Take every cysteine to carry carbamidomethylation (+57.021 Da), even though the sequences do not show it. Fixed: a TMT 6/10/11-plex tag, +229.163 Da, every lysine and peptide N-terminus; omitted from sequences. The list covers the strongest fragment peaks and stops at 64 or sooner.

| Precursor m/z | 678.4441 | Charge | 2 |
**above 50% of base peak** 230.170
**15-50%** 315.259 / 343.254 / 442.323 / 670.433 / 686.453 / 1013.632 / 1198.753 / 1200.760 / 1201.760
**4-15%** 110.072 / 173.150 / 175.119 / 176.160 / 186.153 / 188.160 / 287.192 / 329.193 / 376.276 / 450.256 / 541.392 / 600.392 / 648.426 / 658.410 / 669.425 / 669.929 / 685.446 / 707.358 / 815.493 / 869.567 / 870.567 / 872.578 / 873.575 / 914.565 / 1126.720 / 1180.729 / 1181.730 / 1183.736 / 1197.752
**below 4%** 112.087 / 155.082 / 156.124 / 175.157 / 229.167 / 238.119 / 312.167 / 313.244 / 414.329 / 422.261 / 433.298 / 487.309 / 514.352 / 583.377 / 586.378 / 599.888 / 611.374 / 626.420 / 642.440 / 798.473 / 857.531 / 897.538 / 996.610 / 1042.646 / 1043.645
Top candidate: IVVEKPGR, probability 99%
Modified residues: only the fixed ones
Elemental formula: C56[13C]8H112N14[15N]2O15
Precursor error: +2.5 ppm
Matched intensity: 54%
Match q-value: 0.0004
Taxon: Mus musculus
Neutral mass: 1354.874 Da
Residues the ladder does not order: P6-G7
Fragment ions: 230.170 tag ion; 343.254 b1; 1013.632 y7; 315.259 a1; 670.433 b4; 686.453 y4; 442.323 b2; 329.193 y3; 669.929 precursor-NH3(2+); 914.565 y6; 175.119 y1; 541.392 b3; 685.446 int(VVEK); 815.493 y5; 414.329 a2; 996.610 y7-NH3; 514.352 b5(2+); 798.473 y5-NH3; 586.378 int(VEK); 897.538 y6-NH3; 312.167 y3-NH3; 642.440 a4; 112.087 imm. R-NH3

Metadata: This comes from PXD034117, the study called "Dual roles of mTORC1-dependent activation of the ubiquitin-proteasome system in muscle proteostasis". In terms of species, the sample is from Mus musculus. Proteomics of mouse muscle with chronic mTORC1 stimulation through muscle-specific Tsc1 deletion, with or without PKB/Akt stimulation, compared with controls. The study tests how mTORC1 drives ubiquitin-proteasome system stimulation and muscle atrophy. The sample: material: skeletal muscle. Digest: trypsin. Tandem mass spectra were obtained on Q Exactive HF.